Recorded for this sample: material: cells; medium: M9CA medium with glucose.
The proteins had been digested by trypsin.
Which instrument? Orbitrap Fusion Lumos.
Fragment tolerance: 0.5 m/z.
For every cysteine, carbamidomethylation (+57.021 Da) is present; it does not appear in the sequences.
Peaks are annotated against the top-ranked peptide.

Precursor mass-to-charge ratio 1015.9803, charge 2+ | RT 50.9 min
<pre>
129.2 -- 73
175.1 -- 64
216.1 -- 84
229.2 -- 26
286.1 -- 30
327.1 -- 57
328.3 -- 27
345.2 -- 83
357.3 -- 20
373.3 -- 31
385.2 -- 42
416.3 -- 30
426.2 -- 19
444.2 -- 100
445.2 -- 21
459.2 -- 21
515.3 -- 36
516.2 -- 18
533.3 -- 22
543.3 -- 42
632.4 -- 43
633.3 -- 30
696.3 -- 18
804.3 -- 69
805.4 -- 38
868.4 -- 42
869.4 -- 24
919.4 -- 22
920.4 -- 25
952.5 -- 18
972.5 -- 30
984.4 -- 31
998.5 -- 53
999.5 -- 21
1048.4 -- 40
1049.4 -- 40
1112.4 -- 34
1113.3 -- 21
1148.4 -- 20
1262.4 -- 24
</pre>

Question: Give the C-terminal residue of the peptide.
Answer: The residue is arginine (R).

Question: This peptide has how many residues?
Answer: Residue count: 17.

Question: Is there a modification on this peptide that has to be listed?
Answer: Yes, record oxidation on M14.

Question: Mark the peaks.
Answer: 444.2 is b(4) | 216.1 is b(2) | 345.2 is b(3) | 175.1 is y(1) | 327.1 is b(3)-H2O | 543.3 is b(5) | 868.4 is y(7) | 1048.4 is b(9) | 515.3 is a(5) | 1112.4 is y(9) | 416.3 is a(4) | 972.5 is y(16)^2 | 869.4 is y(7) iso1 | 919.4 is b(8) | 1113.3 is y(9) iso1 | 445.2 is b(4) iso1 | 426.2 is b(4)-H2O | 696.3 is y(5)

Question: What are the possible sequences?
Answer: SKEVVYNVEDGDVM[Oxidation]QFR 99%

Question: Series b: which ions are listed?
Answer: b2, b3, b4, b5, b8 and b9.

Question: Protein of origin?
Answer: Uncharacterized protein (SPN3US_0108, G5DEK1), residues 10 to 26.

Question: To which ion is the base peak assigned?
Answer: The annotation at m/z 444.2 is b(4), which stands for the first 4 residues (SKEV), charge 1+.